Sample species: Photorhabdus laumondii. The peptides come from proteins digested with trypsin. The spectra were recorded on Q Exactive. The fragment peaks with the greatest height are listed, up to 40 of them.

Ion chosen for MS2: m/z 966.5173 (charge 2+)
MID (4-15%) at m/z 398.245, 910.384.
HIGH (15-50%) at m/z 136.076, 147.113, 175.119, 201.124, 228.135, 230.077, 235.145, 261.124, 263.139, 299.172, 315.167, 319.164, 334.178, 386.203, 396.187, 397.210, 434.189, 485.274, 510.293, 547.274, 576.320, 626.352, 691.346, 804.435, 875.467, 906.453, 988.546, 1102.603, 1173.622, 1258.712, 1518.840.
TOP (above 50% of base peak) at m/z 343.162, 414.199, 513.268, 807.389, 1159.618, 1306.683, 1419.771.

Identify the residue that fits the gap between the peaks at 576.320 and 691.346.
Difference 115.026, in line with aspartate (D) (residue mass 115.027).

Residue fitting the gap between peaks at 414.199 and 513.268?
The match is valine (V): gap 99.069, residue mass 99.068.

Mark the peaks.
{"y1": 147.11, "y5": 576.32, "y6": 691.35, "y7": 804.44, "y8": 875.47, "y9": 988.55, "y10": 1102.60, "y11": 1159.62, "y12": 1306.68, "y13": 1419.77, "y14": 1518.84, "b3": 230.08, "b4": 343.16, "b5": 414.20, "b6": 513.27, "b7": 626.35, "b5-H2O": 396.19, "a4": 315.17, "a5": 386.20, "a6": 485.27, "int(NL)": 228.14, "int(NLA)": 299.17}

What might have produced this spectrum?
DGGLAVLFGNLAIDGC[+57.0215]IVK - very strong, 99%

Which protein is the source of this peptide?
Dihydroxy-acid dehydratase (ilvD, Q7MYJ5), residues 419 to 437.

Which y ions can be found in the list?
y1, y5, y6, y7, y8, y9, y10, y11, y12, y13 and y14.